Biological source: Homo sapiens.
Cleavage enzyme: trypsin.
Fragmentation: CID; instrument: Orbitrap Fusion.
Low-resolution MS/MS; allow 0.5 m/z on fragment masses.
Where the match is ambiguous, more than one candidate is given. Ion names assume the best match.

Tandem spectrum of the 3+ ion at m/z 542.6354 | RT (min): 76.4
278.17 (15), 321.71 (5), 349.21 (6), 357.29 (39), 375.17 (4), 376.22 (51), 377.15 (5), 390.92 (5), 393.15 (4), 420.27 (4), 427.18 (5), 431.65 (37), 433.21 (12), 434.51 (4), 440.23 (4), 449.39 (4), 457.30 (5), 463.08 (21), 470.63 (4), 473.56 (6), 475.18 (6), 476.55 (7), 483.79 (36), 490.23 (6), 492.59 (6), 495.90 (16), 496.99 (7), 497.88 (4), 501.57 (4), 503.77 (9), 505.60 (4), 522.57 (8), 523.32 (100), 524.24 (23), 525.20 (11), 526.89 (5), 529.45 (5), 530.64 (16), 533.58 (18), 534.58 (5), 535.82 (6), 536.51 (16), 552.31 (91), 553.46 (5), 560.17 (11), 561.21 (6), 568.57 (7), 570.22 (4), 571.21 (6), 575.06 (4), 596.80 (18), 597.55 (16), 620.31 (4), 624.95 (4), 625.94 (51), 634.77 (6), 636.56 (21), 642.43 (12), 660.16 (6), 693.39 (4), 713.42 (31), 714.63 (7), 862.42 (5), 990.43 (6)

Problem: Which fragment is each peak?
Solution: b6^2 at 357.29 | y1 at 376.22 | y1 13C at 377.15 | b7^2 at 431.65 | y5^2 at 457.30 | b8^2 at 495.90 | y2 at 523.32 | y2 13C at 524.24 | b9^2 at 552.31 | b4 at 571.21 | b10^2 at 625.94 | y3 at 636.56 | b5 at 642.43 | b6 at 713.42 | b7 at 862.42 | b8 at 990.43

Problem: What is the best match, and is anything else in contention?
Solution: (+229.16)-QAAAAAC(+45.99)QLFK(+229.16)
ID confidence: high, 99%
Lower-ranked matches: -

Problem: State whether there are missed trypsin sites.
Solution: The peptide contains none.